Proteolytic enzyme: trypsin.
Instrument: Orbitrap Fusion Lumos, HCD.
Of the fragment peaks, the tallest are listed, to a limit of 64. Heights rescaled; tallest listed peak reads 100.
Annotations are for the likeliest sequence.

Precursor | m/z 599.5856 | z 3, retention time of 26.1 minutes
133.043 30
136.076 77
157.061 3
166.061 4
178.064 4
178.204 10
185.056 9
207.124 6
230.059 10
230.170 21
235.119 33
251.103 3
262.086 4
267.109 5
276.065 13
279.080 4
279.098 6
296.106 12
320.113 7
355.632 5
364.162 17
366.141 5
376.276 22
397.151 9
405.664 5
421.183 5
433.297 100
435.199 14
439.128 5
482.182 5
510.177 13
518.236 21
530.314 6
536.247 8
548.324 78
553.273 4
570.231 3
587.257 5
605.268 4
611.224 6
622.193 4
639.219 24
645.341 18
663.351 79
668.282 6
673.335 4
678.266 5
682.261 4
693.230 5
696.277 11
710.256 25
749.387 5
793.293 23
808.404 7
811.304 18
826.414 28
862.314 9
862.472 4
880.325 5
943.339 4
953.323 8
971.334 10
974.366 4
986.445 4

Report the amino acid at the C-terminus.
K = lysine.

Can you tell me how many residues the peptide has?
It contains 13 residues.

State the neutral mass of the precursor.
M = (m/z − 1.00728) × 3 = 1795.735 Da.

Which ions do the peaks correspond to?
y(1) (376.28); y(2) (433.30); y(3) (548.32); y(4) (663.35); y(5) (826.41); y(6) (986.45); b(2) (276.07); b(4) (510.18); b(5) (639.22); b(5)^2 (320.11); b(6) (710.26); b(6)^2 (355.63); b(7) (811.30); b(8) (971.33); y(3)-18 (530.31); y(4)-18 (645.34); y(5)-18 (808.40); b(7)-18 (793.29); b(7)-18^2 (397.15); b(8)-18 (953.32); a(1) (133.04); a(4) (482.18); a(5) (611.22); a(6) (682.26); a(8) (943.34); int(PH-28) (207.12); int(PH) (235.12); int(YD-28) (251.10); int(TC(+57.02)) (262.09); int(HE) (267.11); int(YD) (279.10); int(PHE) (364.16); int(PHEA) (435.20); int(C(+57.02)YD) (439.13); int(PHEAT) (536.25); int(PHEATC(+57.02)) (696.28); Y immonium (136.08); whole tag (230.17)

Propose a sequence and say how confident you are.
1. C(+57.02)DPHEATC(+57.02)YDDGK(+229.16) (confident)

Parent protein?
Fibronectin (Fn1, P11276), residues 2378 to 2390.